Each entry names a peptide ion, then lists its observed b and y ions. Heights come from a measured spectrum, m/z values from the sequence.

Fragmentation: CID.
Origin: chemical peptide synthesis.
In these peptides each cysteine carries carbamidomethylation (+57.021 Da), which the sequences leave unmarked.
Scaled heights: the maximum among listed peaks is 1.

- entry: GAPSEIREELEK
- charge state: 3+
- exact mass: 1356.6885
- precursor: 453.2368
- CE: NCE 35
# peak_mz Int. annotation
129.066 0.01 b2
138.581 0.01 y2^2
147.113 0.01 y1
195.123 0.01 y3^2
226.119 0.01 b3
276.155 0.01 y2
313.151 0.01 b4
324.166 0.01 y5^2
356.193 0.01 b7^2
389.239 0.01 y3
402.217 0.01 y6^2
420.714 0.01 b8^2
442.193 0.02 b5
458.759 0.03 y7^2
485.235 0.01 b9^2
518.282 0.01 y4
523.280 0.01 y8^2
541.777 0.01 b10^2
555.277 0.01 b6
566.796 0.03 y9^2
606.299 0.03 b11^2
615.322 1.00 y10^2
647.325 0.01 y5
711.378 0.01 b7
840.421 0.01 b8
916.510 0.01 y7
1045.552 0.01 y8
1082.548 0.01 b10

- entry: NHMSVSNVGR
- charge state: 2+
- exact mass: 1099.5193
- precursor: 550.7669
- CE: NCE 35
# peak_mz Int. annotation
175.119 0.02 y1
232.140 0.03 y2
252.109 0.50 b2
285.129 0.01 b5^2
316.180 0.01 y6^2
331.209 0.02 y3
383.150 0.30 b3
425.216 0.02 y8^2
435.200 0.02 b8^2
445.252 0.07 y4
470.182 0.09 b4
493.745 0.19 y9^2
532.284 0.34 y5
569.250 0.08 b5
631.352 0.16 y6
656.282 0.04 b6
718.384 0.77 y7
770.325 0.01 b7
849.425 1.00 y8
869.393 0.04 b8
926.415 0.02 b9
986.484 0.01 y9

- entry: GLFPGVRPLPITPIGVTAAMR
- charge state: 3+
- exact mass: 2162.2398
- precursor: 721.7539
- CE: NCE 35
# peak_mz Int. annotation
275.144 0.02 y5^2
306.159 0.01 y2
318.181 0.08 b3
353.189 0.03 y7^2
364.216 0.06 b7^2
377.197 0.08 y3
415.234 0.05 b4
448.234 0.11 y4
458.258 0.81 y9^2
469.285 0.06 b9^2
472.255 0.07 b5
508.781 0.29 y10^2
549.281 0.15 y5
565.324 0.21 y11^2
571.324 0.16 b6
574.353 0.15 b11^2
624.877 0.85 b12^2
648.350 0.35 y6
670.392 0.13 y13^2
673.403 0.21 b13^2
705.371 0.49 y7
727.425 0.06 b7
729.945 0.07 b14^2
758.456 0.21 b15^2
796.969 0.06 y15^2
807.990 0.19 b16^2
818.455 0.12 y8
824.478 0.16 b8
846.503 0.13 y16^2
858.514 0.23 b17^2
915.508 0.38 y9
923.540 1.00 y18^2
929.551 0.14 b19^2
937.562 0.12 b9
1016.556 0.15 y10
1034.615 0.06 b10
1053.616 0.04 y20^2
1129.640 0.12 y11
1147.699 0.20 b11
1226.693 0.02 y12
1248.746 0.27 b12
1436.829 0.01 y14
1458.883 0.01 b14
1515.905 0.02 b15

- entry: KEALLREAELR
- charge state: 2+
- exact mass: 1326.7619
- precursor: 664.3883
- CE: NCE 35
# peak_mz Int. annotation
258.145 0.01 b2
278.179 0.03 b5^2
288.203 0.73 y2
309.166 0.01 y5^2
329.182 0.01 b3
356.229 0.01 b6^2
387.217 0.01 y6^2
417.246 0.01 y3
442.266 0.02 b4
443.759 0.01 y7^2
456.269 0.01 b8^2
488.283 0.14 y4
500.301 0.02 y8^2
520.790 0.03 b9^2
535.819 0.85 y9^2
555.350 0.03 b5
577.332 0.04 b10^2
600.341 0.11 y10^2
617.325 0.08 y5
711.451 0.05 b6
773.426 0.01 y6
840.494 0.17 b7
886.510 0.02 y7
911.531 0.06 b8
999.595 0.01 y8
1040.573 1.00 b9
1070.632 0.01 y9
1153.658 0.14 b10
1199.674 0.03 y10

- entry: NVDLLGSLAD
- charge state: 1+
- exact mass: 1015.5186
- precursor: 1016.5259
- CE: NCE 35
# peak_mz Int. annotation
318.166 0.01 y3
329.146 0.02 b3
405.198 0.01 y4
442.230 0.04 b4
462.219 0.01 y5
555.314 0.15 b5
575.304 0.08 y6
612.335 0.06 b6
688.388 0.05 y7
699.367 0.19 b7
803.415 0.06 y8
812.451 0.79 b8
883.488 1.00 b9
902.483 0.01 y9

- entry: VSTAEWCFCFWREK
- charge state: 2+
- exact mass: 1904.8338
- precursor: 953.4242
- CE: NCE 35
# peak_mz Int. annotation
276.155 0.02 y2
288.155 0.01 b3
359.193 0.02 b4
432.257 0.28 y3
488.235 0.09 b5
536.755 0.01 y7^2
616.771 0.06 y8^2
618.336 0.37 y4
674.314 0.11 b6
709.810 0.55 y9^2
765.404 0.55 y5
774.332 0.25 y10^2
809.850 0.47 y11^2
815.850 0.11 b12^2
834.345 0.10 b7
860.374 0.78 y12^2
880.371 0.10 b13^2
903.890 0.65 y13^2
925.435 0.60 y6
981.413 0.04 b8
1072.503 0.61 y7
1141.444 0.05 b9
1232.534 1.00 y8
1288.513 0.06 b10
1418.613 0.80 y9
1474.592 0.08 b11
1547.656 0.20 y10
1618.693 0.07 y11
1630.693 0.12 b12
1719.741 0.02 y12
1759.736 0.10 b13
1806.773 0.01 y13

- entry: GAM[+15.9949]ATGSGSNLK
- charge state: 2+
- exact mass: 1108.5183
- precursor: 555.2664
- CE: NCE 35
# peak_mz Int. annotation
260.197 0.06 y2
276.101 0.17 b3
303.166 0.01 y6^2
347.138 0.18 b4
374.240 0.10 y3
382.201 0.01 y8^2
448.186 0.53 b5
461.272 0.19 y4
491.237 0.56 y10^2
505.208 0.15 b6
518.293 0.27 y5
526.756 0.15 y11^2
592.240 0.10 b7
605.325 0.27 y6
649.261 0.05 b8
662.347 1.00 y7
736.293 0.06 b9
763.394 0.46 y8
834.432 0.42 y9
850.336 0.07 b10
963.420 0.14 b11
981.467 0.03 y10

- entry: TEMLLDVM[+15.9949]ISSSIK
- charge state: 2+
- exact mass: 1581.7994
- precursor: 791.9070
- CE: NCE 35
# peak_mz Int. annotation
231.098 0.06 b2
260.197 0.08 y2
347.229 0.27 y3
362.138 0.21 b3
391.210 0.04 y7^2
434.261 0.68 y4
475.222 0.24 b4
498.258 0.14 y9^2
521.293 0.60 y5
554.800 0.06 y10^2
588.306 0.27 b5
611.342 0.13 y11^2
634.377 0.48 y6
676.862 0.86 y12^2
703.333 0.25 b6
741.383 0.19 y13^2
781.412 0.44 y7
802.401 0.08 b7
880.481 0.33 y8
949.437 0.34 b8
995.508 1.00 y9
1062.521 0.47 b9
1108.592 0.73 y10
1149.553 0.51 b10
1221.676 0.23 y11
1236.585 0.09 b11
1323.617 0.09 b12
1352.716 0.17 y12
1436.701 0.25 b13